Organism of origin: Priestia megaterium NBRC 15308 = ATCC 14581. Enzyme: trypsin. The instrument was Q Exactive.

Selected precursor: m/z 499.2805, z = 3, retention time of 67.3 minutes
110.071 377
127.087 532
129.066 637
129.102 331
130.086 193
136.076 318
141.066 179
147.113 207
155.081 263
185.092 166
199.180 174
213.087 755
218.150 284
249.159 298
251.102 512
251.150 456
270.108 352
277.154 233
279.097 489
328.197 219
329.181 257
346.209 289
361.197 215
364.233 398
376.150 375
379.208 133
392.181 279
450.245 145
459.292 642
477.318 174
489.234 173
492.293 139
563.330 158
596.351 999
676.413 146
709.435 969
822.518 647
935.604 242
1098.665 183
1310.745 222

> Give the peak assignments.
mz,ion
147.113,y1 +K
218.150,y2 +A
346.209,y3 +Q
459.292,y4 +L
596.351,y5 +H
709.435,y6 +L
822.518,y7 +I
935.604,y8 +L
1098.665,y9 +Y
1310.745,y11 +PD
129.066,b2 +AG
129.102,y1-H2O
130.086,y1-NH3
328.197,y3-H2O
329.181,y3-NH3
127.087,internal GP-CO
155.081,internal GP
185.092,internal PD-CO
213.087,internal PD
249.159,internal YL-CO
251.102,internal DY-CO
251.150,internal LH
270.108,internal GPD
277.154,internal YL
279.097,internal DY
364.233,internal ILH
376.150,internal PDY
379.208,internal HLQ
392.181,internal DYL
450.245,internal HLQA
477.318,internal LILH
489.234,internal PDYL
492.293,internal LHLQ
110.071,immonium H
136.076,immonium Y

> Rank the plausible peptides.
1) AGGPDYLILHLQAK [99%]

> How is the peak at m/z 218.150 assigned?
m/z 218.150 corresponds to y2, i.e. the last 2 residues (AK), charge 1+.

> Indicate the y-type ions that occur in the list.
y1, y2, y3, y4, y5, y6, y7, y8, y9 and y11.